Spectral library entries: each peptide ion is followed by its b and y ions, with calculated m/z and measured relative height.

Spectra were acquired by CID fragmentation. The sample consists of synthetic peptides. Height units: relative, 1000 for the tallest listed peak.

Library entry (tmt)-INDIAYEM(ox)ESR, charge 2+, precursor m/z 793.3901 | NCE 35
<pre>
	1411.661 40 b10
	1324.629 130 b9
	1243.526 120 y10
	1195.587 30 b8
	1129.483 40 y9
	1048.551 330 b7
	1014.456 540 y8
	919.509 140 b6
	901.372 90 y7
	830.335 40 y6
	756.445 180 b5
	685.408 130 b4
	667.272 20 y5
	572.324 1000 b3
	538.229 70 y4
	457.297 70 b2
	391.194 20 y3
	343.254 70 b1
	262.151 130 y2
</pre>

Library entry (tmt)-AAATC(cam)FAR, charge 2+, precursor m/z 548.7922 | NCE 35
<pre>
	922.465 870 b7
	851.428 770 b6
	796.377 1000 y7
	725.340 490 y6
	704.360 940 b5
	654.303 370 y5
	553.255 20 y4
	443.282 500 b3
	393.224 100 y3
	372.244 470 b2
	327.655 30 y5²⁺
	301.207 430 b1
	246.156 100 y2
	175.119 370 y1
</pre>

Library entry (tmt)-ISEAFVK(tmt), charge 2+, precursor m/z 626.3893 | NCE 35
<pre>
	909.524 1000 y6
	876.503 340 b6
	822.492 180 y5
	777.434 390 b5
	693.450 530 y4
	630.366 110 b4
	622.413 70 y3
	559.329 540 b3
	475.344 310 y2
	430.286 160 b2
	376.276 560 y1
	343.254 360 b1
</pre>